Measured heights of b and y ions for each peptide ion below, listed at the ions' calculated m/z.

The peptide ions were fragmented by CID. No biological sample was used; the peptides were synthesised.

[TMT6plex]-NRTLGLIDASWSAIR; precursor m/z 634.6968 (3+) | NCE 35
250.661 2 b2^2
288.203 1 y2
301.185 4 b3^2
344.213 2 b1
357.727 2 b4^2
359.240 3 y3
386.237 6 b5^2
442.779 12 b6^2
446.272 10 y4
499.321 15 b7^2
500.314 2 b2
556.835 100 b8^2
566.311 2 y10^2
592.353 24 b9^2
594.822 1 y11^2
601.362 5 b3
701.888 2 y13^2
714.446 3 b4
719.383 17 y6
728.909 5 b11^2
771.467 3 b5
772.425 18 b12^2
779.939 3 y14^2
790.421 54 y7
807.944 14 b13^2
864.486 17 b14^2
884.552 5 b6
905.448 23 y8
997.636 2 b7
1018.532 5 y9
1112.662 3 b8
1131.616 2 y10
1188.637 2 y11
1270.732 1 b10
1301.721 2 y12

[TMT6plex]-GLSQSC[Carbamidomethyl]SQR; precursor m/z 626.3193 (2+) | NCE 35
275.624 5 y4^2
287.192 27 b1
303.178 45 y2
319.140 5 y5^2
383.169 14 y6^2
390.210 14 y3
400.276 45 b2
426.685 9 y7^2
483.227 14 y8^2
487.308 68 b3
550.240 50 y4
615.366 64 b4
637.272 18 y5
702.398 59 b5
765.331 55 y6
852.363 86 y7
862.429 50 b6
949.461 100 b7
965.447 23 y8
1077.520 68 b8

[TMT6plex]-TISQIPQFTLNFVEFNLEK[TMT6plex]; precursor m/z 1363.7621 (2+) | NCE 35
444.302 8 b2
505.318 14 y2
531.334 6 b3
618.402 8 y3
659.393 67 b4
732.445 19 y4
772.477 100 b5
879.514 14 y5
997.588 8 b7
1008.556 31 y6
1107.625 14 y7
1142.115 3 y17^2
1144.656 22 b8
1198.657 6 y18^2
1245.704 31 b9
1254.693 14 y8
1368.736 8 y9
1472.831 3 b11
1481.820 11 y10
1582.868 8 y11
1718.968 3 b13
1729.936 17 y12
1848.010 6 b14
1857.995 6 y13
1955.048 69 y14
1995.079 6 b15

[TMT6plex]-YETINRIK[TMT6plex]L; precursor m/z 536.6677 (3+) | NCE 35
379.776 6 y4^2
393.234 9 b1
436.798 4 y5^2
489.360 57 y2
493.340 40 y6^2
503.780 43 b6^2
522.276 100 b2
543.863 45 y7^2
560.322 4 b7^2
602.444 38 y3
608.385 19 y8^2
623.324 30 b3
736.408 21 b4
850.451 6 b5

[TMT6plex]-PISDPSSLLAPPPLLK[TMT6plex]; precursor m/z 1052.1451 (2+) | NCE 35
376.276 5 y1
440.307 4 b2
489.360 3 y2
527.339 3 b3
642.366 52 b4
699.497 13 y4
796.549 15 y5
826.451 2 b6
893.602 100 y6
913.483 4 b7
964.639 14 y7
1026.567 8 b8
1077.723 3 y8
1139.651 23 b9
1190.807 2 y9
1210.688 63 b10
1277.839 1 y10
1307.741 2 b11
1461.924 20 y12
1728.015 1 b15

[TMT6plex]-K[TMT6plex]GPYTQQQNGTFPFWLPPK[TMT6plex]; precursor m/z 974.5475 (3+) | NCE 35
376.276 23 y1
473.328 8 y2
508.810 1 y6^2
557.337 1 y7^2
567.340 1 b6^2
570.381 58 y3
587.428 3 b1
630.871 3 y8^2
681.395 1 y9^2
683.465 12 y4
695.398 5 b8^2
752.420 9 b9^2
766.927 2 y11^2
780.930 6 b10^2
830.956 5 y12^2
831.454 20 b11^2
869.545 8 y5
894.985 2 y13^2
904.988 57 b12^2
953.515 86 b13^2
959.015 7 y14^2
1005.613 3 b5
1016.613 3 y6
1027.049 14 b14^2
1091.070 2 y16^2
1113.666 25 y7
1120.089 17 b15^2
1133.672 4 b6
1139.597 2 y17^2
1168.107 7 y18^2
1176.631 100 b16^2
1225.157 3 b17^2
1260.734 5 y8
1261.730 5 b7
1273.683 2 b18^2
1361.782 2 y9
1389.789 2 b8
1418.803 2 y10
1503.832 2 b9
1532.846 1 y11
1660.905 1 y12
1661.901 3 b11
1808.970 4 b12

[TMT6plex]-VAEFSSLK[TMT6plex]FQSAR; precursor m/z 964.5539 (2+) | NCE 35
329.239 34 b1
333.188 8 y3
400.276 21 b2
461.247 8 y4
529.318 74 b3
583.348 8 y8^2
608.315 28 y5
626.864 6 y9^2
660.900 17 b8^2
676.387 36 b4
700.398 79 y10^2
734.434 13 b9^2
763.419 23 b5
764.920 19 y11^2
798.464 42 b10^2
800.438 28 y12^2
841.980 17 b11^2
850.451 25 b6
877.498 53 b12^2
1078.657 13 y7
1165.689 32 y8
1252.721 64 y9
1320.793 30 b8
1399.790 81 y10
1467.861 19 b9
1528.832 40 y11
1595.920 17 b10
1599.869 100 y12
1682.952 9 b11
1753.989 36 b12

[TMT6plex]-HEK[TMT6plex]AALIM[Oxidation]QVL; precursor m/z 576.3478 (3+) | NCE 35
231.170 3 y2
462.787 22 b4^2
498.306 8 b5^2
506.264 5 y4
554.848 38 b6^2
611.390 27 b7^2
684.907 49 b8^2
748.937 100 b9^2
798.471 14 b10^2

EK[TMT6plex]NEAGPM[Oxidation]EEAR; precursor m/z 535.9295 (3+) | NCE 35
175.119 8 y1
244.158 2 b2^2
246.156 6 y2
301.179 2 b3^2
326.142 2 y5^2
365.700 16 b4^2
374.668 51 y6^2
375.199 8 y3
401.219 35 b5^2
403.179 41 y7^2
429.730 16 b6^2
438.698 27 y8^2
487.308 16 b2
503.219 92 y9^2
504.241 100 y4
551.774 4 b8^2
560.240 4 y10^2
601.351 6 b3
616.295 4 b9^2
651.277 6 y5
680.816 25 b10^2
716.335 12 b11^2
730.393 8 b4
748.329 20 y6
801.430 14 b5
805.351 39 y7
858.452 6 b6
876.388 14 y8

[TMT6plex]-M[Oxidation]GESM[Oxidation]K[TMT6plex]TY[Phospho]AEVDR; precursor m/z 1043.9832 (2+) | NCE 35
377.206 9 b1
389.214 19 y3
434.227 6 b2
518.257 6 y4
563.270 50 b3
589.294 25 y5
628.325 2 b7^2
645.818 3 y8^2
650.302 8 b4
719.336 11 y9^2
762.852 8 y10^2
785.358 9 b9^2
797.337 9 b5
827.373 7 y11^2
832.324 31 y6
849.880 1 b10^2
855.884 28 y12^2
899.414 23 b11^2
933.371 89 y7
956.927 77 b12^2
1154.595 10 b6
1255.643 10 b7
1290.629 12 y8
1437.665 3 y9
1498.672 9 b8
1524.697 55 y10
1569.709 11 b9
1653.739 5 y11
1698.752 13 b10
1710.761 12 y12
1797.820 17 b11
1912.847 100 b12

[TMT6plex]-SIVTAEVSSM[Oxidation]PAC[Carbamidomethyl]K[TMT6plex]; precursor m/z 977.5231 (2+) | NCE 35
317.202 6 b1
376.276 9 y1
430.286 18 b2
529.355 27 b3
536.306 12 y2
607.344 2 y3
630.402 20 b4
701.440 23 b5
704.396 100 y4
830.482 53 b6
851.432 12 y5
929.551 59 b7
938.464 15 y6
1016.583 25 b8
1025.496 35 y7
1103.615 10 b9
1124.564 19 y8
1250.650 24 b10
1253.607 16 y9
1324.644 12 y10
1418.740 4 b12
1425.692 18 y11
1524.760 8 y12
1578.771 4 b13
1637.844 2 y13

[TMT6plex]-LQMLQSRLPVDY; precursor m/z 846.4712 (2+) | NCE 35
343.254 2 b1
471.313 3 b2
493.229 2 y4
543.818 7 b7^2
600.360 3 b8^2
602.353 3 b3
648.887 2 b9^2
698.421 6 b10^2
715.437 3 b4
755.934 100 b11^2
930.528 1 b6
977.505 2 y8
1086.629 1 b7
1090.589 2 y9
1199.713 2 b8
1221.630 2 y10
1349.688 3 y11